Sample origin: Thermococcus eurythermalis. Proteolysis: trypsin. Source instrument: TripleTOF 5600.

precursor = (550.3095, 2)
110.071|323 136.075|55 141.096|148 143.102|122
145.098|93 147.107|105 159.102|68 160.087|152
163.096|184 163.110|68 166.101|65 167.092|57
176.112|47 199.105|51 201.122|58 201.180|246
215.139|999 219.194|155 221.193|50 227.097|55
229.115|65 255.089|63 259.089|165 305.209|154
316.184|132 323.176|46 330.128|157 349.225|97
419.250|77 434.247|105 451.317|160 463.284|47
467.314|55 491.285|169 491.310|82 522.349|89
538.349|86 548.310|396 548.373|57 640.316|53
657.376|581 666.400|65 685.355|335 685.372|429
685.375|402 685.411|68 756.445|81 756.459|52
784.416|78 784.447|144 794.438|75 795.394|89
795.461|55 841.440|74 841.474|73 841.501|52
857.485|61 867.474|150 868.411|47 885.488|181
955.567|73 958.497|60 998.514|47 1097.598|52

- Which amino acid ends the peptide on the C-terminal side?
  V = valine.

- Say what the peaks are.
  y2: 215.14
y3: 316.18
b1: 491.29
b2: 548.31
b3: 685.37
b4: 784.45
b5: 885.49
b5-H2O: 867.47
b5-H2O^2: 434.25
a3: 657.38
a4: 756.45
internal VT: 201.12
imm. H: 110.07

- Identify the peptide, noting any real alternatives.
  (itraq8)-WGHVTPV [very likely]